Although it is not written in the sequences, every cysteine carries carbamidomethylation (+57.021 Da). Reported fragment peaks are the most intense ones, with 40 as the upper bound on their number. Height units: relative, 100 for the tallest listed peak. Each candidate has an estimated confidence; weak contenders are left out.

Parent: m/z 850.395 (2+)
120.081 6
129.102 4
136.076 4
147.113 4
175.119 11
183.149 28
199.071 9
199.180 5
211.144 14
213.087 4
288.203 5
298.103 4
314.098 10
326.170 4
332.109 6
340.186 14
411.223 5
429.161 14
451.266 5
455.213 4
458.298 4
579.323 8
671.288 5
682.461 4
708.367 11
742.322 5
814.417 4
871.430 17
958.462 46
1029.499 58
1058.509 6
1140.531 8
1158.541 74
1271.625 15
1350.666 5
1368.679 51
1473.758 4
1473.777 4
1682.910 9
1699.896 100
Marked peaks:
mz,ion
175.12,y1
288.20,y2
451.27,y3
579.32,y4
708.37,y5
871.43,y6
958.46,y7
1029.50,y8
1158.54,y9
1271.63,y10
1368.68,y11
332.11,b3
429.16,b4
671.29,b6
742.32,b7
1140.53,y9-H2O
1350.67,y11-H2O
199.07,b2-H2O
314.10,b3-H2O
183.15,int. PI-CO
211.14,int. PI
213.09,int. DP
326.17,int. DPI
340.19,int. PIE
411.22,int. PIEA
455.21,int. DPIE
136.08,Y immonium
Best match: DTDPIEASYEQYLR - 99%
Chemical formula: C74H110N18O28; Matched intensity: 74%; Bonds covered: 11 of 13; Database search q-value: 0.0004

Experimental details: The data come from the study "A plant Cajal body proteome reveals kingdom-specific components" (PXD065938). Biological source: Nicotiana benthamiana. Recorded for this sample: material: leaf nuclear fractions and isolated Cajal bodies; extract: fluorescence-activated sorted nuclei and particles, crosslink reversed; method: label-free, Orbitrap Exploris 480, top20 HCD; pooled peak list. Proteins were subjected to digestion with trypsin. Where isotope peaks gave a fragment's charge, it was converted to its singly charged m/z.